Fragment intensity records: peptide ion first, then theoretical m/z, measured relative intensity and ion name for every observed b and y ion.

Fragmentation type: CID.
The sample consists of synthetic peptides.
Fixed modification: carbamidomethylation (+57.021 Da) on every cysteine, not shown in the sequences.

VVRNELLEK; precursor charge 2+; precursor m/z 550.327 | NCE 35
199.144 : 4 [b2]
276.155 : 19 [y2]
355.245 : 18 [b3]
356.211 : 4 [b6 2+]
373.208 : 3 [y6 2+]
389.239 : 16 [y3]
451.259 : 4 [y7 2+]
469.288 : 5 [b4]
477.274 : 3 [b8 2+]
500.793 : 8 [y8 2+]
502.324 : 26 [y4]
598.331 : 31 [b5]
631.366 : 5 [y5]
711.415 : 43 [b6]
745.409 : 7 [y6]
824.499 : 95 [b7]
901.510 : 7 [y7]
953.541 : 100 [b8]

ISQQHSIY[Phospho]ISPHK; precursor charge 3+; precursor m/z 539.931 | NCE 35
201.123 : 6 [b2]
234.632 : 2 [y4 2+]
284.172 : 2 [y2]
297.653 : 1 [b5 2+]
329.182 : 2 [b3]
341.169 : 2 [b6 2+]
381.224 : 7 [y3]
397.711 : 2 [b7 2+]
412.689 : 4 [y6 2+]
457.241 : 3 [b4]
468.257 : 11 [y4]
469.231 : 5 [y7 2+]
512.747 : 9 [y8 2+]
519.226 : 14 [b8 2+]
575.768 : 2 [b9 2+]
581.341 : 16 [y5]
594.299 : 3 [b5]
619.284 : 3 [b10 2+]
645.306 : 3 [y10 2+]
681.331 : 3 [b6]
709.335 : 9 [y11 2+]
736.340 : 13 [b12 2+]
752.851 : 100 [y12 2+]
794.416 : 2 [b7]
824.370 : 9 [y6]
1024.486 : 2 [y8]
1037.445 : 3 [b8]

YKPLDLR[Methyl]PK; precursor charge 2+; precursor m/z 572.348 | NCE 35
244.166 : 1 [y2]
292.166 : 21 [b2]
426.769 : 25 [y7 2+]
490.816 : 3 [y8 2+]
527.366 : 14 [y4]
617.329 : 7 [b5]
642.393 : 5 [y5]
755.477 : 2 [y6]
852.530 : 100 [y7]
900.530 : 3 [b7]

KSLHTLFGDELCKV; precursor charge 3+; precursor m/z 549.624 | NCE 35
216.134 : 2 [b2]
246.181 : 6 [y2]
284.166 : 3 [b5 2+]
340.708 : 12 [b6 2+]
382.186 : 3 [y6 2+]
406.212 : 8 [y3]
410.697 : 3 [y7 2+]
414.242 : 22 [b7 2+]
442.753 : 11 [b8 2+]
466.277 : 9 [b4]
484.231 : 12 [y8 2+]
500.267 : 38 [b9 2+]
519.296 : 22 [y4]
540.773 : 100 [y9 2+]
564.788 : 6 [b10 2+]
567.325 : 4 [b5]
591.297 : 3 [y10 2+]
621.330 : 10 [b11 2+]
648.339 : 8 [y5]
659.827 : 6 [y11 2+]
680.409 : 8 [b6]
701.345 : 27 [b12 2+]
716.369 : 8 [y12 2+]
759.885 : 21 [y13 2+]
763.365 : 7 [y6]
765.393 : 33 [b13 2+]
820.387 : 18 [y7]
827.477 : 5 [b7]
884.499 : 3 [b8]
967.455 : 23 [y8]
999.526 : 3 [b9]
1080.539 : 2 [y9]

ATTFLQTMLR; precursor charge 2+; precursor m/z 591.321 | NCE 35
173.092 : 4 [b2]
175.119 : 20 [y1]
274.140 : 4 [b3]
288.203 : 60 [y2]
419.243 : 40 [y3]
421.208 : 16 [b4]
505.279 : 80 [y8 2+]
520.291 : 80 [y4]
534.292 : 56 [b5]
555.802 : 24 [y9 2+]
648.350 : 100 [y5]
662.351 : 28 [b6]
761.434 : 88 [y6]
763.398 : 20 [b7]
894.439 : 24 [b8]
908.502 : 40 [y7]
1007.523 : 24 [b9]
1009.550 : 32 [y8]

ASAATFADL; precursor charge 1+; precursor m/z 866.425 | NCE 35
301.151 : 1 [b4]
318.166 : 2 [y3]
402.198 : 4 [b5]
465.234 : 12 [y4]
549.267 : 31 [b6]
566.282 : 21 [y5]
620.304 : 41 [b7]
637.319 : 11 [y6]
708.356 : 13 [y7]
735.331 : 100 [b8]
795.388 : 2 [y8]

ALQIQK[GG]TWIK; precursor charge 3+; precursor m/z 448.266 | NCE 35
147.113 : 2 [y1]
185.128 : 12 [b2]
260.197 : 2 [y2]
313.187 : 7 [b3]
395.235 : 13 [y5 2+]
398.737 : 2 [b6 2+]
426.271 : 4 [b4]
459.264 : 4 [y6 2+]
515.806 : 21 [y7 2+]
542.301 : 1 [b8 2+]
547.324 : 7 [y4]
554.330 : 2 [b5]
579.835 : 100 [y8 2+]
598.843 : 1 [b9 2+]
636.377 : 7 [y9 2+]
789.462 : 2 [y5]

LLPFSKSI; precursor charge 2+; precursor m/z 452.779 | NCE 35
227.175 : 21 [b2]
339.695 : 100 [y6 2+]
387.231 : 2 [b7 2+]
396.237 : 2 [y7 2+]
434.261 : 3 [y4]
678.382 : 57 [y6]
773.456 : 2 [b7]

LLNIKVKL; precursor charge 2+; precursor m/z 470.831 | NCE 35
227.175 : 32 [b2]
260.197 : 10 [y2]
341.218 : 19 [b3]
357.747 : 48 [y6 2+]
359.265 : 9 [y3]
405.284 : 44 [b7 2+]
414.289 : 65 [y7 2+]
454.302 : 12 [b4]
487.360 : 19 [y4]
582.397 : 4 [b5]
600.444 : 19 [y5]
681.466 : 19 [b6]
714.487 : 100 [y6]
809.561 : 14 [b7]
827.571 : 13 [y7]